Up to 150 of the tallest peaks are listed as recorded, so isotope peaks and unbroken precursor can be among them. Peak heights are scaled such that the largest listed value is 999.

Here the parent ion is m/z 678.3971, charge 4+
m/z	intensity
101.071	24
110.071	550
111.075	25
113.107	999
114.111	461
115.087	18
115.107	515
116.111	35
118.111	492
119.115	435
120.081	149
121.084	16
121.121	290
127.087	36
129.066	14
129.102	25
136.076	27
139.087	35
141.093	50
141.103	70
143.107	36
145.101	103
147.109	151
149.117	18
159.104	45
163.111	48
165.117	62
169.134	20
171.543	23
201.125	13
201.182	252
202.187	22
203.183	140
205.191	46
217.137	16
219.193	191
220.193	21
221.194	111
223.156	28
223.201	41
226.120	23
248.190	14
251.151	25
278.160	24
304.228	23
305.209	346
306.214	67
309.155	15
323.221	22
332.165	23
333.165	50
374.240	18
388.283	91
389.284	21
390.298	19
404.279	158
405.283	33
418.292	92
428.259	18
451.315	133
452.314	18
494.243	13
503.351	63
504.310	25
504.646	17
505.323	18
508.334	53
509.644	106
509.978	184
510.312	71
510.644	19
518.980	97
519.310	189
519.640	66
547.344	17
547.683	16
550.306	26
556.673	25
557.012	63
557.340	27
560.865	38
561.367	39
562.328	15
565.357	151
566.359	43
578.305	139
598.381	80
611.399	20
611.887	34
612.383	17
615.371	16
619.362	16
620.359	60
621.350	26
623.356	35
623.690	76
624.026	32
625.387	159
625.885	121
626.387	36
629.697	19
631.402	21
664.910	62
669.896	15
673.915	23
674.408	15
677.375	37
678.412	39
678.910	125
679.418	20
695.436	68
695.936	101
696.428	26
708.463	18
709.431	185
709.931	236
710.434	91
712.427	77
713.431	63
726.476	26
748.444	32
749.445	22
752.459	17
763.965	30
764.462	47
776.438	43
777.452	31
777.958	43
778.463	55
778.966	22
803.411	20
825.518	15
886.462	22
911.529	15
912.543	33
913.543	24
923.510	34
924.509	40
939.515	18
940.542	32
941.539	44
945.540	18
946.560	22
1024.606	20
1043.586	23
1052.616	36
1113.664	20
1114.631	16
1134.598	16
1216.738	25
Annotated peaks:
451.315,y1
508.334,y2
565.357,y3
712.427,y4
825.518,y5
912.543,y6
1043.586,y7
404.279,b1
503.351,b2
631.402,b3
560.865,b5^2
625.387,b6^2
673.915,b7^2
709.431,b8^2
777.958,b9^2
518.980,b9^3
556.673,b10^3
547.344,y3-18
664.910,b7-18^2
332.165,LMS internal
101.071,imm(Q)
110.071,imm(H)
305.209,whole tag
113.107,reporter ion
114.111,reporter ion
115.107,reporter ion
116.111,reporter ion
118.111,reporter ion
119.115,reporter ion
121.121,reporter ion
111.075,imm(H) 13C
306.214,whole tag 13C
405.283,b1 13C
452.314,y1 13C
561.367,b5^2 13C
566.359,y3 13C
625.885,b6^2 13C
626.387,b6^2 13C2
709.931,b8^2 13C
710.434,b8^2 13C2
713.431,y4 13C
778.463,b9^2 13C
778.966,b9^2 13C2
913.543,y6 13C
Proposed sequence: [+304.2054]-VVQGK[+304.2054]EPAHLMSLFGGK[+304.2054], near certain
Modified residues: an iTRAQ 8-plex tag on the N-terminus, an iTRAQ 8-plex tag on K5 and an iTRAQ 8-plex tag on K17
Formula: C102[13C]21H204N31[15N]3O31S
Cleavages seen: 15 of 16
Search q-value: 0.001
Stretches of unproven order: G4-K5

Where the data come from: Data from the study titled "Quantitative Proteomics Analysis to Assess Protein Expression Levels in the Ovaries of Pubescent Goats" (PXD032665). Sample source (organism): Capra hircus. Sample details: strain: Anhui white goat; material: ovary; itraq mix: prepubertal and pubertal ovaries. Digestion enzyme: trypsin. The experiment used Q Exactive HF as its mass spectrometer.